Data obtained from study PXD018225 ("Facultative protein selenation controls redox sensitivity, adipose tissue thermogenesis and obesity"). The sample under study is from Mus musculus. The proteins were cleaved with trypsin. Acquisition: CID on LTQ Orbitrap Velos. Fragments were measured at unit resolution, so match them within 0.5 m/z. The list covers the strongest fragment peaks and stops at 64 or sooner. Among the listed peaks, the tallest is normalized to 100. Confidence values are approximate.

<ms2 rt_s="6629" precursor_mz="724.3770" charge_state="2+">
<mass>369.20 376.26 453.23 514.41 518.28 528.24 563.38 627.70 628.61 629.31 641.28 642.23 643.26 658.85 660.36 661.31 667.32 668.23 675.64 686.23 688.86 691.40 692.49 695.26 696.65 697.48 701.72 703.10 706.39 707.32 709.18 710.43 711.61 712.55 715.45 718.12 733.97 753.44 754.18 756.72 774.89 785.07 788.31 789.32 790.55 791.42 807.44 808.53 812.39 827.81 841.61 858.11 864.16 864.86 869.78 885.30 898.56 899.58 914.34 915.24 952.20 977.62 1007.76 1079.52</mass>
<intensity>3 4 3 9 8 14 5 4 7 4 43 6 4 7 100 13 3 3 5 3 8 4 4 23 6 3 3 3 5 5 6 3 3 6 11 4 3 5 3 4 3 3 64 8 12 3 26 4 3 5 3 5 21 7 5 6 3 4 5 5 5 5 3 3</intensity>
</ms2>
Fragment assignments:
mz,ion
369.20,y3 +PPR
563.38,y5 +PP
660.36,y6 +P
807.44,y7 +F
977.62,y9 +GL
528.24,b4
641.28,b5 +L
788.31,b6 +F
885.30,b7 +P
1079.52,b9 +PP
453.23,b3-H2O
715.45,precursor-H2O²⁺
642.23,b5 iso1
661.31,y6 iso1
789.32,b6 iso1
808.53,y7 iso1
ID: (+42.01)-C(+125.05)SLGLFPPPPPR (very strong, 99%)
Modified residues: acetylation on the N-terminus and N-ethylmaleimide on C1
Formula: C68H102N16O17S
Theoretical neutral mass: 1446.7330 Da
Error: +4.5 ppm
Intensity explained: 55%
Source protein: Aladin (Aaas, P58742)
Organism: Mus musculus
Observed mass: 1446.739 Da